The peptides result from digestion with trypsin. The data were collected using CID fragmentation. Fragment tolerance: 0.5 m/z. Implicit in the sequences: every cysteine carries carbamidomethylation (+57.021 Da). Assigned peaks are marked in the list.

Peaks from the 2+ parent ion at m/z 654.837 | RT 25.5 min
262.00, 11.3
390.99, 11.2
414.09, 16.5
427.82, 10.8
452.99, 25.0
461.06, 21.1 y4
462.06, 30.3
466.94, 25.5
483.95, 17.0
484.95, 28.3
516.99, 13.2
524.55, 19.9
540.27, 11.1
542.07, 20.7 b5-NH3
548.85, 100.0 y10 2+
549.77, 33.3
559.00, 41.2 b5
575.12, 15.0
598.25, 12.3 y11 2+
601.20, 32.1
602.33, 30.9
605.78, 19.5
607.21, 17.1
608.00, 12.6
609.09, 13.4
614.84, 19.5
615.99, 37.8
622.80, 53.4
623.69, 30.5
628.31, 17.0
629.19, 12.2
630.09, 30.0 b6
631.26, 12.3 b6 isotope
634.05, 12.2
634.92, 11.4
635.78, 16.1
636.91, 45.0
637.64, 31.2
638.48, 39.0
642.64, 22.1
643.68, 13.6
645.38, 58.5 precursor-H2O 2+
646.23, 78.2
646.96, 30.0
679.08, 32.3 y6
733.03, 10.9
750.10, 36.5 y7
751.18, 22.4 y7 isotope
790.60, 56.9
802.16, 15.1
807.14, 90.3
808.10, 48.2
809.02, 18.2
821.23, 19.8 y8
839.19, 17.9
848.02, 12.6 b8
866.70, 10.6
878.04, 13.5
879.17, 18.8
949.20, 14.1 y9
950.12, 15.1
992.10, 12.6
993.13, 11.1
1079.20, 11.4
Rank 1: LVM[Oxidation]QAAAM[Oxidation]SNLK
Estimated confidence: 0.99
Modifications: oxidation on M3 and oxidation on M8
Chemical formula: C54H97N15O18S2
Calculated mass: 1307.6577 Da
Intensity explained: 26%
Backbone bonds with an ion: 7 of 11
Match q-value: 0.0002
Order taken from the database: A7-M8, S9-K12